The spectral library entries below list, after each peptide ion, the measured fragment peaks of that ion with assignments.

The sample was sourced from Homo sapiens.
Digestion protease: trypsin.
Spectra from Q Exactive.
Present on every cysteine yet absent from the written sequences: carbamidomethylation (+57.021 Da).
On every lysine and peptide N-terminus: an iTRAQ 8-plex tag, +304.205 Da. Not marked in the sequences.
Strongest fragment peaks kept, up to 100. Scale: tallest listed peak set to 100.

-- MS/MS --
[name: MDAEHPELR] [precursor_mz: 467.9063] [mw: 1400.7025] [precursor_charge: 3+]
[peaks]
> 110.072=100 immonium H
> 514.298=36 y4
> 163.097=33
> 288.203=30 y2
> 551.276=28 b2
> 175.119=28 y1
> 201.183=27
> 162.094=26
> 145.100=25
> 160.088=22
> 153.108=19
> 143.100=15
> 219.193=15
> 305.209=15
> 451.315=13
> 163.110=12
> 203.183=12
> 141.093=10
> 147.108=10
> 622.310=10 b3
> 751.355=10 b4
> 227.102=9
> 158.092=8 y1-NH3
> 161.110=8
> 159.104=8
> 102.055=8 immonium E
> 436.249=8 b1
> 362.229=7
> 312.178=7
> 139.086=6
> 221.194=6
> 497.273=6 y4-NH3
> 271.175=6 y2-NH3
> 205.190=5
> 145.109=5
> 199.107=5
> 388.242=5
> 651.357=5 y5
> 404.279=4
> 417.246=4 y3
> 112.087=4 immonium R-NH3
> 169.133=4
> 406.255=4
> 141.102=4
> 440.278=4
> 158.080=4
> 793.481=4
> 257.652=4 y4 2+
> 561.316=4
> 376.240=4
> 433.267=4
> 418.289=4
> 157.096=3
> 723.365=3 a4
> 149.117=3
> 630.371=3
> 434.248=3
> 156.076=3
> 156.113=3
> 165.117=3
> 475.316=3
> 171.076=3
> 197.129=3
> 255.113=3
> 221.103=3
> 104.053=3 immonium M
> 136.076=3
> 340.188=3 internal PEL
> 304.221=3
> 420.238=3
> 326.184=3 y5 2+
> 323.217=3
> 500.305=2
> 550.271=2
> 249.096=2
> 129.102=2
> 473.293=2
> 408.253=2 a1
> 322.232=2
> 267.109=2
> 188.149=2
> 548.826=2
> 130.067=2
> 128.061=2
> 360.244=2
> 601.339=2
> 202.182=2
> 382.203=2
> 181.637=2
> 369.252=2
> 132.068=2
> 623.302=2
> 101.071=2
> 378.220=2
> 544.319=2
> 187.124=2
> 791.459=2
> 553.264=2
> 143.081=2
> 474.285=2
Estimated confidence: 99%

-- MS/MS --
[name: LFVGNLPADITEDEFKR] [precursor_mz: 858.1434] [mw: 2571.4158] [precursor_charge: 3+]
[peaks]
> 201.183=100
> 418.293=74 b1
> 110.072=73
> 175.119=52 y1
> 219.193=49
> 143.100=40
> 451.315=38
> 203.184=38
> 373.256=37
> 145.100=36
> 565.363=34 b2
> 305.209=31 intact tag
> 147.109=29
> 284.124=28 internal PAD
> 835.495=27 b5
> 205.190=27
> 787.470=27
> 727.880=26
> 163.111=24
> 163.098=23
> 141.093=23
> 145.110=23
> 139.087=20
> 362.230=20
> 141.102=20
> 812.925=20 y11 2+
> 727.378=19
> 136.076=19
> 221.194=18
> 440.278=17
> 1624.846=17 y11
> 671.369=17 y8 2+
> 162.095=17
> 664.439=16 b3
> 1132.598=15
> 390.299=15 a1
> 149.117=15
> 883.530=14 y4
> 160.087=14
> 948.581=14 b6
> 1228.651=14 y7
> 157.097=13
> 161.111=13
> 323.221=13
> 903.501=12
> 537.367=12 a2
> 784.422=12
> 420.237=12
> 404.278=12
> 223.201=12
> 902.492=11
> 159.104=11
> 442.267=11 y4 2+
> 662.857=11 y8-NH3 2+
> 271.140=10 internal VGN
> 169.097=10
> 891.471=9
> 304.228=9
> 1341.727=9 y8
> 499.295=9
> 663.350=9
> 259.092=9
> 998.544=9 y5
> 892.457=9
> 219.150=8
> 598.826=8
> 102.055=8 immonium E
> 172.072=8
> 1002.559=8
> 721.459=8 b4
> 1001.562=8
> 533.324=8
> 1231.684=8 b9
> 1035.559=8
> 949.604=8
> 783.920=8
> 159.092=8
> 672.388=7
> 227.102=7
> 627.843=7
> 101.071=7
> 261.160=7
> 251.150=7
> 233.165=7
> 169.133=7
> 471.304=7
> 397.208=7 internal LPAD
> 627.340=6
> 1372.754=6
> 486.271=6
> 1115.651=6
> 165.118=6
> 465.241=6
> 255.087=6
> 103.055=6
> 1626.826=6
> 167.081=6
> 247.144=6
> 585.323=6
> 158.093=6 y1-NH3
Estimated confidence: 99%

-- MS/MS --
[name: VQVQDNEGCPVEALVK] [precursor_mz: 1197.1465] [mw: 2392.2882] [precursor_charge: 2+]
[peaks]
> 404.277=100 b1
> 451.315=83 y1
> 201.182=76
> 532.337=64 b2
> 143.100=58
> 305.208=50 intact tag
> 219.192=44
> 145.100=41
> 145.110=27
> 203.184=26
> 147.109=25
> 419.256=24
> 376.283=24 a1
> 938.992=23
> 221.194=23
> 163.098=23
> 418.295=22
> 141.093=18
> 631.404=18 b3
> 205.191=17
> 162.095=17
> 550.382=17 y2
> 1059.665=16 y7
> 169.134=16
> 163.111=15
> 161.110=14
> 759.452=14 b4
> 160.088=10
> 874.486=9 b5
> 175.119=9
> 548.371=9
> 603.411=9 a3
> 420.239=9
> 138.055=8
> 141.103=8
> 504.342=8 a2
> 663.467=7 y3
> 734.507=7 y4
> 110.072=7
> 159.104=7
> 1334.636=7 b9
> 388.285=6
> 197.128=6
> 475.316=6
> 149.117=6
> 304.227=5
> 139.087=5
> 129.103=5
> 326.170=5 internal PVE
> 1572.761=5
> 397.208=5 internal PVEA
> 101.088=5
> 1022.816=5
> 864.547=4
> 1519.831=4
> 136.076=4
> 153.652=4
> 449.040=4
> 221.214=4
> 251.927=4
> 857.010=4
> 223.200=4
> 362.229=4
> 969.903=4
> 100.080=4
> 732.573=4
> 142.059=4
> 701.414=4
> 184.109=4
Estimated confidence: 99%

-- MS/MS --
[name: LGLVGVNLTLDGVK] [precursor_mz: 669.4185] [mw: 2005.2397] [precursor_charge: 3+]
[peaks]
> 475.315=100 b2
> 928.510=79
> 836.484=76
> 376.246=75
> 451.315=73 y1
> 418.294=68 b1
> 201.183=62
> 622.384=59
> 232.140=52
> 175.119=51
> 219.193=41
> 730.411=36
> 744.490=36 b5
> 631.339=35
> 145.101=34
> 305.209=33 intact tag
> 274.187=30
> 588.400=30 b3
> 143.100=29
> 136.076=28
> 1035.601=27
> 203.184=27
> 147.109=27
> 531.379=27
> 201.123=26
> 403.231=25
> 1033.585=25
> 831.457=25
> 199.108=23
> 227.102=23
> 1031.597=22
> 957.602=22 b7
> 687.468=21 b4
> 732.451=20
> 181.097=20
> 722.442=20 y4
> 171.113=20
> 102.055=19
> 141.094=19
> 221.194=19
> 918.513=18
> 145.110=18
> 607.408=18 y3
> 548.369=17
> 843.560=16 b6
> 158.092=15
> 139.087=15
> 229.117=15
> 219.149=14
> 630.334=14
> 518.253=14
> 205.190=14
> 721.463=13
> 141.103=13
> 549.330=12
> 110.072=12
> 304.226=12
> 187.145=12
> 920.497=12
> 101.071=12
> 362.172=12
> 390.299=12 a1
> 280.167=11
> 561.310=11
> 447.320=11 a2
> 163.111=11
> 634.360=11
> 949.561=11
> 129.103=10
> 157.098=10
> 644.462=10
> 149.117=10
> 159.105=10
> 619.376=10
> 183.113=10
> 155.081=9
> 404.280=9
> 594.388=9
> 829.494=9
> 245.077=9
> 104.053=9
> 223.202=9
> 161.111=9
> 621.383=8
> 910.501=8
> 215.140=8
> 550.394=8 y2
> 173.129=8
> 662.416=8
> 311.171=8
> 835.506=8 y5
> 112.087=8
> 298.176=8
> 228.135=8
> 535.847=8
> 474.310=8
> 259.092=7
> 215.120=7
> 560.407=7 a3
> 1193.693=7
Estimated confidence: 99%

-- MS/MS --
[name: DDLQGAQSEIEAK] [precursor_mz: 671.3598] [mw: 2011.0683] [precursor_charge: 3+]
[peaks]
> 201.183=100
> 451.314=71 y1
> 219.193=58
> 203.184=47
> 420.237=40 b1
> 535.263=39 b2
> 305.209=38 intact tag
> 205.190=38
> 145.100=31
> 143.101=30
> 522.352=28 y2
> 147.109=28
> 1037.632=25
> 141.093=25
> 221.194=24
> 418.293=24
> 223.201=23
> 133.043=21
> 139.087=21
> 145.110=20
> 149.116=19
> 833.425=18 b5
> 776.407=18 b4
> 651.398=18 y3
> 648.344=18 b3
> 417.218=17
> 578.325=17
> 101.071=15 immonium Q
> 903.584=15
> 552.364=13
> 436.250=13
> 163.111=13
> 904.452=13 b6
> 1035.663=13
> 691.408=12
> 562.346=12
> 764.482=11 y4
> 693.444=11
> 404.278=11
> 163.098=10
> 102.055=10 immonium E
> 159.104=10
> 161.110=10
> 183.149=10
> 162.095=10
> 230.065=10
> 924.549=10
> 533.322=10
> 580.358=9
> 160.088=9
> 175.119=9
> 790.474=8
> 129.066=8
> 633.386=8 y3-H2O
> 141.103=8
> 143.109=8
> 198.088=8
> 211.144=7
> 157.097=7
> 388.284=7
> 188.111=7
> 1039.580=7
> 304.228=7
> 199.072=7
> 434.253=7
> 487.318=6
> 243.134=6
> 548.364=6
> 136.076=6
> 215.140=6
> 178.064=6
> 362.233=6
> 217.082=6
> 441.706=5
> 632.396=5
> 110.072=5
> 390.297=5
> 1123.641=5
> 547.336=5
> 507.287=5
> 202.071=5
> 450.315=5
> 129.102=5
> 876.474=5
> 1197.728=5
> 1032.532=4 b7
> 1121.657=4
> 233.132=4
> 388.707=4
> 491.275=4
> 906.582=4
> 908.496=4
> 893.515=4 y5
> 187.125=4
> 889.540=4
> 709.392=4
> 171.076=4
> 677.378=4
> 368.109=4
> 215.121=4
Estimated confidence: 99%

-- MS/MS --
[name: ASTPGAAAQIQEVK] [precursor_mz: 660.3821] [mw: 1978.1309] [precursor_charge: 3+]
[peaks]
> 451.315=100 y1
> 201.183=81
> 564.327=70 b3
> 789.440=65 b6
> 546.317=60 b3-H2O
> 860.475=54 b7
> 376.247=54 b1
> 219.193=53
> 550.384=49 y2
> 718.401=45 b5
> 430.741=39
> 203.184=35
> 395.222=34
> 679.426=31 y3
> 143.100=30
> 101.071=29 immonium Q
> 931.511=28 b8
> 147.109=28
> 145.100=27
> 1015.562=27
> 200.103=27 internal GAA
> 1059.569=26 b9
> 418.293=24
> 305.210=23 intact tag
> 221.194=23
> 463.279=23 b2
> 807.482=22 y4
> 226.118=21 internal PGA
> 359.704=20
> 155.081=19
> 141.093=19
> 205.190=17
> 145.110=17
> 297.155=16 internal PGAA
> 445.269=15 b2-H2O
> 315.166=15
> 528.306=14
> 1014.617=14
> 421.734=13
> 143.082=13
> 386.212=12
> 902.466=12
> 466.261=12
> 496.251=12 internal PGAAAQ
> 258.108=12
> 242.150=12
> 557.343=12
> 761.447=11 a6
> 141.102=11
> 920.583=11
> 240.098=10
> 175.119=10
> 223.201=9
> 241.082=9
> 520.301=9
> 163.098=9
> 162.095=9
> 163.111=9
> 901.527=9
> 505.327=8
> 271.141=8 internal AAQ
> 161.111=8
> 129.102=8
> 197.128=8
> 368.195=8
> 149.117=8
> 215.121=7
> 536.331=7 a3
> 233.131=7
> 139.087=7
> 159.104=7
> 214.155=7
> 188.110=7
> 715.419=7
> 341.693=7
> 353.182=7 internal IQE-H2O
> 390.298=6
> 502.289=6
> 225.123=6
> 903.483=6
> 160.088=6
> 1031.582=6
> 304.225=6
> 604.393=6
> 457.253=6
> 269.160=6
> 129.066=6
> 487.314=6
> 788.435=5
> 357.175=5 internal QEV
> 212.102=5
> 362.232=5
> 371.194=5 internal IQE
> 131.118=5
> 832.482=5 a7
> 921.572=5
> 948.537=5
> 331.192=5
> 187.127=4
> 196.144=4
Estimated confidence: 99%